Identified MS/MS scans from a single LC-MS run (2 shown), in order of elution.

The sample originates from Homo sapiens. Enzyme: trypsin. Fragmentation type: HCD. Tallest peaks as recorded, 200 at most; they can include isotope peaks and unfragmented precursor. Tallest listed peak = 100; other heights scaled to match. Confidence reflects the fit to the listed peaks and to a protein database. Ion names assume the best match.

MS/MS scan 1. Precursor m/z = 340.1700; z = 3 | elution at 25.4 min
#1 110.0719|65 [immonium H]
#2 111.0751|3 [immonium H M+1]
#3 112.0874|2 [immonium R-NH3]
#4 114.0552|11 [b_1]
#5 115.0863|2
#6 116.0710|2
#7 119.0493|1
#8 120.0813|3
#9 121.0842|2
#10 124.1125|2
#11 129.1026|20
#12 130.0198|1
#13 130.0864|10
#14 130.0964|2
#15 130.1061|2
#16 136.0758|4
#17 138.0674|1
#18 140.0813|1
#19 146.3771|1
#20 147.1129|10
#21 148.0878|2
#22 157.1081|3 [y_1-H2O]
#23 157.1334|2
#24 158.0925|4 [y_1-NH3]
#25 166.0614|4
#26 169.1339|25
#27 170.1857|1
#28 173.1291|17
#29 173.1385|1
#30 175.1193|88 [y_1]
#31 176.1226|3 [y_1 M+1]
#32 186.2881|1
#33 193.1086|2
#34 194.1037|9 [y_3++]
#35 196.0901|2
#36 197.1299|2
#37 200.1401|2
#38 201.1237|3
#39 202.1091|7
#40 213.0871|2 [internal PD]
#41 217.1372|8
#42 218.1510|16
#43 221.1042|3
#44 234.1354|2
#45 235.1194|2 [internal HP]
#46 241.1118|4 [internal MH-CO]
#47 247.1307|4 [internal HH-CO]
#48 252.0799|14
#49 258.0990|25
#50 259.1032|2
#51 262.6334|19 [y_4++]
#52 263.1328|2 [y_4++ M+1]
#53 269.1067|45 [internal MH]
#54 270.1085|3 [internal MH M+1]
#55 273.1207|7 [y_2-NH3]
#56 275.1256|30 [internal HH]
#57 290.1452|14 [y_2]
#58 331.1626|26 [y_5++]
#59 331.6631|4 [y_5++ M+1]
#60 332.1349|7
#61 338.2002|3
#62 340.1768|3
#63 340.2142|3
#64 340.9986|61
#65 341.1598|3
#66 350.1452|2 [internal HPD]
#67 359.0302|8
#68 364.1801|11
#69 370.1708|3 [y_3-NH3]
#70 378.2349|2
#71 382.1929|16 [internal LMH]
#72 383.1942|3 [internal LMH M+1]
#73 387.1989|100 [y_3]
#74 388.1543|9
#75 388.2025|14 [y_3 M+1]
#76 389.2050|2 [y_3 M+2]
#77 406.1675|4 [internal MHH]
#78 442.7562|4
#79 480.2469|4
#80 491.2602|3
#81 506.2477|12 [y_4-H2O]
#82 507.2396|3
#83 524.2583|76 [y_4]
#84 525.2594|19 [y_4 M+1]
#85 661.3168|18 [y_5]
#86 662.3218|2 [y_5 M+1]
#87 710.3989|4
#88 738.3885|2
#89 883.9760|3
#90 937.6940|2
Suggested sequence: [Acetyl]-ALMHHPDR [99%]
Elemental formula: C43H67N15O12S
Bond coverage: 6 of 7
Protein match: DnaJ homolog subfamily C member 7 (DNAJC7, Q99615)
Stretches of unproven order: L2-M3

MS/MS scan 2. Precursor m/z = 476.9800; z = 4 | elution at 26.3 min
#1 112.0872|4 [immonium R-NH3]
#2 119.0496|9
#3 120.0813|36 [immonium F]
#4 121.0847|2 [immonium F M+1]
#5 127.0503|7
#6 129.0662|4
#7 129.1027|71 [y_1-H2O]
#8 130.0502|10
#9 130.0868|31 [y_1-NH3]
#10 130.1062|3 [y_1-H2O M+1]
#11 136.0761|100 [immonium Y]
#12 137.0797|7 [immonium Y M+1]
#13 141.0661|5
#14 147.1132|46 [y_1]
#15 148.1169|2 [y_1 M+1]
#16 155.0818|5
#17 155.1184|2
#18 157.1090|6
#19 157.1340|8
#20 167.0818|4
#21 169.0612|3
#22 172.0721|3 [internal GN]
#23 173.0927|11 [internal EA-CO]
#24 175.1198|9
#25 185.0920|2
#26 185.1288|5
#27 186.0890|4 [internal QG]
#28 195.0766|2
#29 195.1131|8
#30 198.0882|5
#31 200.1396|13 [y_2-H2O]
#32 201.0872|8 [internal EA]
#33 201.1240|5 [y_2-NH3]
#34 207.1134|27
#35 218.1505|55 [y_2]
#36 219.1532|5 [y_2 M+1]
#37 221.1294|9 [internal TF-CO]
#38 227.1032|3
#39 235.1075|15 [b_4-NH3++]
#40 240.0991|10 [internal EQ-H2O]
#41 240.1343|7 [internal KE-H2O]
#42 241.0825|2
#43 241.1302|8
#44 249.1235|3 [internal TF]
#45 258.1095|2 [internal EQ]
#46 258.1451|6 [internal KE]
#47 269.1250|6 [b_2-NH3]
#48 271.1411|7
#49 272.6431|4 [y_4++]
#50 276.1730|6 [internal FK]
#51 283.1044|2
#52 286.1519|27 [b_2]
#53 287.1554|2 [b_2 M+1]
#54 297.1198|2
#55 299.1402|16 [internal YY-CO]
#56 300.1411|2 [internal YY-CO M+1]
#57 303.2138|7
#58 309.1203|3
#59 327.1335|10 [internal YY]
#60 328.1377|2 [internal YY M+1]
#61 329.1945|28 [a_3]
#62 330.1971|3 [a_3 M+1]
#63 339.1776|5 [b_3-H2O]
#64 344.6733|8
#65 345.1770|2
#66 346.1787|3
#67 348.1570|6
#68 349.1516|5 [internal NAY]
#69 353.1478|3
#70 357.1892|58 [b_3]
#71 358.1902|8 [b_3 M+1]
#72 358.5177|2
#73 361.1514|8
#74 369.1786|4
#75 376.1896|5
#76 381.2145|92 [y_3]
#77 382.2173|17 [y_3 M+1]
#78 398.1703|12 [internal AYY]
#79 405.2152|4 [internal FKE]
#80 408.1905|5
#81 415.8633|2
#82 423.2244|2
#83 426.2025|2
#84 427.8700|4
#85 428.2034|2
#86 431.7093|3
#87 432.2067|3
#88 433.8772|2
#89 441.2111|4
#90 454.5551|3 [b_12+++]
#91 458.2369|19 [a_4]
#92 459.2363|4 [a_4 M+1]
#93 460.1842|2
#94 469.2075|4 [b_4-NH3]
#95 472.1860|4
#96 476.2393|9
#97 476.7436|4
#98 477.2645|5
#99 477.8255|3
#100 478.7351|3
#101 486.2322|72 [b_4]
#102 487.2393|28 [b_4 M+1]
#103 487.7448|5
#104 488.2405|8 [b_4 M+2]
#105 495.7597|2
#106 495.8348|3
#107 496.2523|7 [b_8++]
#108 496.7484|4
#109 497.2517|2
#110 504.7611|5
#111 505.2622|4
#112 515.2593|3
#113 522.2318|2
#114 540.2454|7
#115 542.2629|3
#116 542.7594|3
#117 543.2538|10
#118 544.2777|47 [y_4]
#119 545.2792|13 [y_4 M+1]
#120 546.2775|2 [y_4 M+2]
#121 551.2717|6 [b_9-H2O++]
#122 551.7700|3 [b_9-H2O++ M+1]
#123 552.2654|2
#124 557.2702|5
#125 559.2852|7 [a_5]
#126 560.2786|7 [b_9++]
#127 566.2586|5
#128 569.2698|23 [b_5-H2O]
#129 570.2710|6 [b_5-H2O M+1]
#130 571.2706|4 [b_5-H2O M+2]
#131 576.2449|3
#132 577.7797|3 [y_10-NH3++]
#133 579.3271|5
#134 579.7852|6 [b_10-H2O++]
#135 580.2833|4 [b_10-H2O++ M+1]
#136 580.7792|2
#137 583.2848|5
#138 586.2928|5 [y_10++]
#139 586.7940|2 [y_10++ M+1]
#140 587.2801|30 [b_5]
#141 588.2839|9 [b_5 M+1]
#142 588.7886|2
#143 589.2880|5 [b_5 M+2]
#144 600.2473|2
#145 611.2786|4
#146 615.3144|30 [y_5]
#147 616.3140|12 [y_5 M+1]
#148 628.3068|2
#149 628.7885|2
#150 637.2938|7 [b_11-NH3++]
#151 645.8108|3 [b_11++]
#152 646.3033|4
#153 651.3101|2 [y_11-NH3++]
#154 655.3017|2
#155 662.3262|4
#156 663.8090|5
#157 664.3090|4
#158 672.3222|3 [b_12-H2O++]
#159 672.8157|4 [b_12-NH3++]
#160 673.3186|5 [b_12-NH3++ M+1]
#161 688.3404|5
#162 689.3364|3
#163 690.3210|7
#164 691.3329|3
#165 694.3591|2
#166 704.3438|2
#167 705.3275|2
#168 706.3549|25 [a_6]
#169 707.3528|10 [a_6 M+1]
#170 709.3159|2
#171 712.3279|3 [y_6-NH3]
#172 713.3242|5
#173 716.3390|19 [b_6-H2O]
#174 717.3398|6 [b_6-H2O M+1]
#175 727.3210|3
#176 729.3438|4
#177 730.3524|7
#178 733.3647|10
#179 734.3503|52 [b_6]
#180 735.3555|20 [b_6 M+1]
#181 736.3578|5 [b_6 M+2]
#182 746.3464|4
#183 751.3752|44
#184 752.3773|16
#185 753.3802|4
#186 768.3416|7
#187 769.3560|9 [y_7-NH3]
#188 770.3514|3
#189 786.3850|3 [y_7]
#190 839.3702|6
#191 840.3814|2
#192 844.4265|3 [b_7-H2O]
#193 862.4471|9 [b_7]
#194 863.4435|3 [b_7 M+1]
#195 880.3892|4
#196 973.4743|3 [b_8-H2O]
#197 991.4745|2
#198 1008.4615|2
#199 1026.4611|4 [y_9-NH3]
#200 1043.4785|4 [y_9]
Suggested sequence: REAETFKEQGNAYYAK [90%]
Elemental formula: C84H125N23O28
Bond coverage: 13 of 15
Protein match: DnaJ homolog subfamily C member 7 (DNAJC7, Q99615)
Stretches of unproven order: R1-E2, G10-N11